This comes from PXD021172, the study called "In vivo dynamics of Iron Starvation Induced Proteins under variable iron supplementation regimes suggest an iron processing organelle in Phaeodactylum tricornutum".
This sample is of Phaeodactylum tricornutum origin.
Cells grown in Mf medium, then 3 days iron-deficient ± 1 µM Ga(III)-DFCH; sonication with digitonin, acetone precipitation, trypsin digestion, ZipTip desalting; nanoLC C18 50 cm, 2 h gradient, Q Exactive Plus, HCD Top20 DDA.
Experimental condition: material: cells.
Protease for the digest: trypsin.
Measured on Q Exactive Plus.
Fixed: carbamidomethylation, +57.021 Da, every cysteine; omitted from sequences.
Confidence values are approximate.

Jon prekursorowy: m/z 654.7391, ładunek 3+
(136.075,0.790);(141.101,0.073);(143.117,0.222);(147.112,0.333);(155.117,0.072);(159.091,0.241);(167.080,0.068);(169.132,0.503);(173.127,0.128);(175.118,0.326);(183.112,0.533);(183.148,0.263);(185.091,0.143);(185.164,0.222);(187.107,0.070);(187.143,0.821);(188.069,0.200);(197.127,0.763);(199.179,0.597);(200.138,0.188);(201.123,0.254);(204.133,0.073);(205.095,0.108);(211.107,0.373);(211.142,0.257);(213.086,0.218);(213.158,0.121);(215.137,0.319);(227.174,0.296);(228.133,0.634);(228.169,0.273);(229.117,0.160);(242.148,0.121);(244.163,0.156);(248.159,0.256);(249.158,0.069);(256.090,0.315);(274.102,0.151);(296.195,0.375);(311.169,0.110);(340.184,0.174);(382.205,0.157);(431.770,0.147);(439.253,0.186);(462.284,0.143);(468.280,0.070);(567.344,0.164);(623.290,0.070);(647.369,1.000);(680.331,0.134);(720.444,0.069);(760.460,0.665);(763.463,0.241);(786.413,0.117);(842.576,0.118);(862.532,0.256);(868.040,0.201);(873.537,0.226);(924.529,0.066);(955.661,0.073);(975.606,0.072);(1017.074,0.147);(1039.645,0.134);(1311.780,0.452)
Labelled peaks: 147.112 -> y1, 248.159 -> y2, 462.284 -> y4, 647.369 -> y6, 760.460 -> y7, 873.537 -> y8, 1311.780 -> y12, 720.444 -> y13^2, 868.040 -> y16^2, 228.133 -> b2, 211.107 -> b2-NH3, 200.138 -> a2, 296.195 -> internal PVV, 311.169 -> internal NPV, 340.184 -> internal PLE, 439.253 -> internal PLEV, 468.280 -> internal KPLE
Matches:
1. LNPVVKPLEVLLGQTITK	0.99
PTMs: none | Chemical formula: C91H160N22O25 | Calculated mass: 1961.1925 Da | Share of listed intensity explained: 34% | Cleavages seen: 9 of 17 | Source protein: Phosphoglycerate kinase (PGK2, Q9LLY5) | Protein's organism: Phaeodactylum tricornutum | Observed mass: 1961.195 Da